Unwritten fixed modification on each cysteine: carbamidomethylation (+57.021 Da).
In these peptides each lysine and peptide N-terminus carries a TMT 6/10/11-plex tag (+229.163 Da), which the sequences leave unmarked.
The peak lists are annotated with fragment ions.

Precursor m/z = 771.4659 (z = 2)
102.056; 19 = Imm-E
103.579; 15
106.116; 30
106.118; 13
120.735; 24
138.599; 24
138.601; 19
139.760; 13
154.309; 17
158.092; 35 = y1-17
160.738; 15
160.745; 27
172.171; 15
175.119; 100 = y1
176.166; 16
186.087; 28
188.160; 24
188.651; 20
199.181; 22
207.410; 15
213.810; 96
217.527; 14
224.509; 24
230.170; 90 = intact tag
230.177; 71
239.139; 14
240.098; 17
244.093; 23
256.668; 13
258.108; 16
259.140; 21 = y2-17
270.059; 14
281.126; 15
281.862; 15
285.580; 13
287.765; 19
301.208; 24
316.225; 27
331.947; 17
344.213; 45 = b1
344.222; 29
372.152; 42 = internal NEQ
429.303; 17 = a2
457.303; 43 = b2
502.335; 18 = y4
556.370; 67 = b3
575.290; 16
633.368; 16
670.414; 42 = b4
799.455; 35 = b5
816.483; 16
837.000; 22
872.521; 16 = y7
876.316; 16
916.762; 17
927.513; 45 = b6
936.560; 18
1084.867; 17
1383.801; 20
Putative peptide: NIVNEQILLTR
How sure: 99%
Modified residues: only the fixed ones
Molecular formula: C65[13C]4H121N18[15N]O20
Theoretical neutral mass: 1540.9140 Da
Precursor error: +2.1 ppm
Share of listed intensity explained: 40%
Cleavages seen: 8 of 10
Neutral mass: 1540.917 Da
Residues the ladder does not order: L8-T10

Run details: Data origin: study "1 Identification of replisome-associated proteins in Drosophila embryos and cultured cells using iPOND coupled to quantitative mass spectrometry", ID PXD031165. Organism(s): Drosophila melanogaster. Sample details: material: whole embryos; time: 3-5 h after egg laying (post-MZT); extract: iPOND streptavidin pull-down of EdU-labelled nascent chromatin; multiplexed conditions: EdU pulse and thymidine chase replicates. Proteolysis was carried out with trypsin. Spectra were acquired by HCD fragmentation.